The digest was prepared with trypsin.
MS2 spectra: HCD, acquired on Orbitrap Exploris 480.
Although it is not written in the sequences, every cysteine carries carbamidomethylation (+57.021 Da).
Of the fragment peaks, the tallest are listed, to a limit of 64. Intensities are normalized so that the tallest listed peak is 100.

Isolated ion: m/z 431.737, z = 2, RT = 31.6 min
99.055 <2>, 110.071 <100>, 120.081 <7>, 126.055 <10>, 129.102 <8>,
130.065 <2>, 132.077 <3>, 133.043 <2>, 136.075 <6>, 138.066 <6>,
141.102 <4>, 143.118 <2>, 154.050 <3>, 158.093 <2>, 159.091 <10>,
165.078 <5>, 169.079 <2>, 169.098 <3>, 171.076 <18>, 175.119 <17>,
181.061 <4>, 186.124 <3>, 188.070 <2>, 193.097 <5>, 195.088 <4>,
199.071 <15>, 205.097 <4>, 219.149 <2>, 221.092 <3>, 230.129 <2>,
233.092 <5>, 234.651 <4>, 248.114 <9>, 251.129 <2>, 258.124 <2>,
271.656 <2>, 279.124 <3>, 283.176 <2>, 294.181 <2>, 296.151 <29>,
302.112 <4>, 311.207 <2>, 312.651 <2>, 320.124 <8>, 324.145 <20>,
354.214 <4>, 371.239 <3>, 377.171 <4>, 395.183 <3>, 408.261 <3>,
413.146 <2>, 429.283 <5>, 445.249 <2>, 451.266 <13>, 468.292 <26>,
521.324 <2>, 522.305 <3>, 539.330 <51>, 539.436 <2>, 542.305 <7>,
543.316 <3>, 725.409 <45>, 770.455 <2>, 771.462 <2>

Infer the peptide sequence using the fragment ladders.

Precursor: m/z 431.737; charge: 2+; neutral mass: 861.459 Da.

y series read C-terminus first; origin at water plus a proton (19.018):
y1 175.119: +156.101 = R
y3 371.239: +196.120 = a gap that may be P + V (this step gives no order)
y4 468.292: +97.053 = P
y5 539.330: +71.038 = A
y6 725.409: +186.079 = W
Mass difference, last y ion to MH+: 137.06 = H

b series | from N-terminus | start H+ (1.007):
b2 324.145: +323.138 = a gap that may be H + W (this step gives no order)
b3 395.183: +71.038 = A

Together the steps give HWAP(196.120 Da)R, with each open stretch written as its mass.

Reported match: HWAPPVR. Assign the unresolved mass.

PV weighs 196.121, for the gap of 196.120.
Whole peptide: calculated 861.461 Da, measured 861.459.

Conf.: confident, 99%
Annotation:
175.12 y1
371.24 y3
468.29 y4
234.65 y4^2
539.33 y5
725.41 y6
324.15 b2
395.18 b3
158.09 y1-NH3
354.21 y3-NH3
451.27 y4-NH3
522.31 y5-NH3
377.17 b3-H2O
296.15 a2
141.10 internal AP-CO
169.10 internal AP
230.13 internal WA-CO
258.12 internal WA
294.18 internal PPV
110.07 imm. H
159.09 imm. W